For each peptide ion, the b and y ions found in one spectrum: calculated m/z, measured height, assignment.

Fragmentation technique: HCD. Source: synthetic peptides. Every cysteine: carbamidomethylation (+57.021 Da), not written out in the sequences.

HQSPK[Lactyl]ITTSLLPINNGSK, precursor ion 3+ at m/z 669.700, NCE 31
147.113 10 y1+
234.145 5 y2+
266.125 4 b2+
291.166 5 y3+
325.666 9 b5++
353.157 5 b3+
365.198 31 y7++
382.208 3 b6++
405.209 3 y4+
421.740 1 y8++
432.732 21 b7++
450.210 1 b4+
519.252 17 y5+
572.322 1 y11++
583.314 2 b10++
632.336 8 y6+
650.326 8 b5+
688.383 1 b12++
729.389 100 y7+
763.410 20 b6+
842.473 14 y8+
864.457 6 b7+
871.488 1 y16++
935.518 1 y17++
955.557 4 y9+
965.505 3 b8+
1042.589 4 y10+
1052.537 7 b9+
1143.637 3 y11+
1165.621 5 b10+
1244.684 1 y12+
1278.705 1 b11+

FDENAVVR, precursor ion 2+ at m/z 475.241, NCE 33
175.119 31 y1+
263.103 39 b2+
274.187 24 y2+
373.256 24 y3+
392.145 4 b3+
444.293 33 y4+
558.336 57 y5+
687.378 100 y6+
802.405 97 y7+

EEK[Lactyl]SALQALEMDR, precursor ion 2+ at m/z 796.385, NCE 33
175.119 38 y1+
259.092 6 b2+
290.146 8 y2+
421.186 21 y3+
459.209 21 b3+
550.229 27 y4+
617.278 2 b5+
663.313 27 y5+
667.343 4 y11++
734.350 56 y6+
862.409 64 y7+
975.493 66 y8+
1046.530 49 y9+
1133.562 100 y10+
1333.678 17 y11+